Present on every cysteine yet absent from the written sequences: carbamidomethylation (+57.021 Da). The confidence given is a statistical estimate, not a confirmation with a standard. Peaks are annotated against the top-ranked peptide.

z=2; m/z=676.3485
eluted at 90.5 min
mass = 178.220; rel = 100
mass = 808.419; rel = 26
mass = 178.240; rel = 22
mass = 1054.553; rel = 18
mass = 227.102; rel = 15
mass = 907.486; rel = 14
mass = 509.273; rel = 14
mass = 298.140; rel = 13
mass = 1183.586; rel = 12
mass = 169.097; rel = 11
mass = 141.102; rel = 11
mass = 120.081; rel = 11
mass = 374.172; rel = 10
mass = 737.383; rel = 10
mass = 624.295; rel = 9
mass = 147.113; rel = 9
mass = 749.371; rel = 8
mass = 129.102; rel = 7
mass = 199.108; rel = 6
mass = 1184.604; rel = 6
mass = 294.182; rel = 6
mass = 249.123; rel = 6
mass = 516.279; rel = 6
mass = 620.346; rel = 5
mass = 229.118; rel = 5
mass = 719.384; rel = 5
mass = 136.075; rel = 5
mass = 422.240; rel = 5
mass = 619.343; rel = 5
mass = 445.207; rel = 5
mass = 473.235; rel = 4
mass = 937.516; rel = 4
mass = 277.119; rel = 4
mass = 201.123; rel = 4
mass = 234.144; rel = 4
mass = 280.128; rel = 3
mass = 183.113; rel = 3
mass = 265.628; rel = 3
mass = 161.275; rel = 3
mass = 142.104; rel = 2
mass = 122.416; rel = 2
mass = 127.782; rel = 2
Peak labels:
| m/z | ion |
|---|---|
| 120.081 | imm F |
| 129.102 | y1-H2O |
| 141.102 | a2 |
| 142.104 | a2+i |
| 147.113 | y1 |
| 169.097 | b2 |
| 199.108 | PE-CO internal |
| 201.123 | LD-CO internal |
| 227.102 | PE internal |
| 229.118 | LD internal |
| 249.123 | EF-CO internal |
| 277.119 | EF internal |
| 280.128 | b3-H2O |
| 294.182 | y2 |
| 298.140 | b3 |
| 374.172 | PEF internal |
| 422.240 | y4 |
| 445.207 | b4 |
| 473.235 | PEFV internal |
| 509.273 | y5 |
| 624.295 | y6 |
| 737.383 | y7 |
| 808.419 | y8 |
| 907.486 | y9 |
| 1054.553 | y10 |
| 1183.586 | y11 |
Peptide candidates:
- APEFVALDSGAFK, probability 0.99
Elemental formula: C63H94N14O19 | Theoretical neutral mass: 1350.6820 Da | Error: +0.4 ppm | Bond coverage: 10 of 12 | Observed mass: 1350.682 Da | Order not shown by the fragments: A1-P2, G10-A11

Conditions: Source organism: Arabidopsis thaliana. Digestion was done with trypsin. MS/MS fragmentation: HCD.